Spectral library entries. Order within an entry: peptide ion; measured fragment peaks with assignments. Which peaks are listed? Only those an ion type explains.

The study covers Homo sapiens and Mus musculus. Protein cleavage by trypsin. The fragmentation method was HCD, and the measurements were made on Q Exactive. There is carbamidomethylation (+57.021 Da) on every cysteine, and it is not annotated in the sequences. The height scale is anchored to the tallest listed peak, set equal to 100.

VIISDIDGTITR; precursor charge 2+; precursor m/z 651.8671
141.066	5	int. GT-H2O
159.077	19	int. GT
173.129	12	int. IS-CO
175.119	27	y1
185.165	100	a2
187.144	11	int. TI-CO
199.180	13	int. II-CO
201.123	22	int. IS
213.160	85	b2
215.139	7	int. TI
227.175	9	int. II
298.139	5	int. ISD-H2O
316.150	10	int. ISD
326.243	6	b3
547.321	38	y5
662.346	24	y6
775.433	21	y7
890.458	22	y8
959.482	6	y9-H2O
977.490	72	y9
1090.576	67	y10
Match confidence: secure, 99%